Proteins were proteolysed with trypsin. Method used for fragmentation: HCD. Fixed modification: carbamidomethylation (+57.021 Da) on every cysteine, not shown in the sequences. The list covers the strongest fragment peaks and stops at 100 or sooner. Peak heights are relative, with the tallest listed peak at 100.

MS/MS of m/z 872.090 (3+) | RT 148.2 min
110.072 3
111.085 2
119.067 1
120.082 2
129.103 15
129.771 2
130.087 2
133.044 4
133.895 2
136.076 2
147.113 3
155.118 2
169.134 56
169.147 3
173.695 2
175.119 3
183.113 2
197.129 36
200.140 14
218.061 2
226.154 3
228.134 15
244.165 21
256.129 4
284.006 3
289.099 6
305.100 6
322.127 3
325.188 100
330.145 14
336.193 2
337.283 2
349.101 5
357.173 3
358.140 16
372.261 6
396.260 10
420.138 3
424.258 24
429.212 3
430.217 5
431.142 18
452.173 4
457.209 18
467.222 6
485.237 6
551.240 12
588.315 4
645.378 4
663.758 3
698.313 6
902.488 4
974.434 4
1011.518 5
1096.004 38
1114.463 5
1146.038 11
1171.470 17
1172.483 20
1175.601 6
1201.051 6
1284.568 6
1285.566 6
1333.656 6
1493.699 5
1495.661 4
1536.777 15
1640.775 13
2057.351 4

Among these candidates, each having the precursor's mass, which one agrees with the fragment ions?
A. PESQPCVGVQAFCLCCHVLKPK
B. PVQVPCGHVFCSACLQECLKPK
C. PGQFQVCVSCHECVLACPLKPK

B fits best.

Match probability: 99%
Annotated peaks: y1 = 147.113, y2 = 244.165, y3 = 372.261, y5 = 645.378, y7 = 902.488, y9 = 1175.601, y11 = 1333.656, y12 = 1493.699, y13 = 1640.775, y18^2 = 1096.004, b2 = 197.129, b3 = 325.188, b4 = 424.258, y1-18 = 129.103, y1-17 = 130.087, y2-18 = 226.154, y20-17^2 = 1201.051, b8-18^2 = 429.212, a2 = 169.134, a4 = 396.260, VQ-28 internal = 200.140, CG internal = 218.061, VQ internal = 228.134, PCGH internal = 452.173, PCGHV internal = 551.240, PCGHVF internal = 698.313, imm(H) = 110.072, imm(F) = 120.082, imm(C(cam)) = 133.044